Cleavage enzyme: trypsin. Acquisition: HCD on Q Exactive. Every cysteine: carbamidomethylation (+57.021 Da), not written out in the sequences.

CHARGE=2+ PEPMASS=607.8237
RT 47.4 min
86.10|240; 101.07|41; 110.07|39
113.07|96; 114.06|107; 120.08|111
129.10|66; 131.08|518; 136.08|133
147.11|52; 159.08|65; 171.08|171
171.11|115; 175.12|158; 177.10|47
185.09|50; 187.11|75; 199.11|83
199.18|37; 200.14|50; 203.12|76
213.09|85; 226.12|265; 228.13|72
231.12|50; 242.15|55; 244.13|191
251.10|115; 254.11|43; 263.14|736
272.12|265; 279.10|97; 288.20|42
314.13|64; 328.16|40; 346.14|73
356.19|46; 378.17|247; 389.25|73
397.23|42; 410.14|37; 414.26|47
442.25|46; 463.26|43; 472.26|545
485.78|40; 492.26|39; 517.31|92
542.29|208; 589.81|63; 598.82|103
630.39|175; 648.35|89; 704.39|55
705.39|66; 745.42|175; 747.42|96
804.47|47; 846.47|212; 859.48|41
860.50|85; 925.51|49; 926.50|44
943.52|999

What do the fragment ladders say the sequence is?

With m/z 607.8237 and charge 2+, the precursor has a neutral mass of 1213.633 Da.

y ions, from the C-terminus, starting at water plus a proton (19.018):
y1 175.12: +156.10 = R
y2 288.20: +113.08 = L/I
y3 389.25: +101.05 = T
y4 517.31: +128.06 = Q
y5 630.39: +113.08 = L/I
y6 745.42: +115.03 = D
y7 846.47: +101.05 = T
y8 943.52: +97.05 = P
Step from the final y ion to the whole peptide (MH+): 271.12 = a gap that may be D + R (this step gives no order)

b ions read from the N-terminal end; the starting point is a proton (1.007):
b1 114.06: +113.05 = A with the terminal +42.01
b2 171.08: +57.02 = G
b3 272.12: +101.04 = T

Calculated mass 1213.630 Da; matched peptide (+42.01)-AGTPTDLQTLR. The masses do not tell L from I, so that choice is not read from the ladders.

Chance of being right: 99%
Fragment matches: 175.12 is y1, 288.20 is y2, 389.25 is y3, 517.31 is y4, 630.39 is y5, 745.42 is y6, 846.47 is y7, 943.52 is y8, 472.26 is y8++, 114.06 is b1, 171.08 is b2, 272.12 is b3, 925.51 is y8-H2O, 926.50 is y8-NH3, 463.26 is y8-H2O++, 542.29 is y10-H2O++, 254.11 is b3-H2O, 244.13 is a3, 598.82 is p-H2O++, 131.08 is GT-CO internal, 159.08 is GT internal, 171.11 is TP-CO internal, 199.11 is TP internal, 242.15 is LQ internal, 314.13 is PTD internal, 86.10 is immonium L/I, 101.07 is immonium Q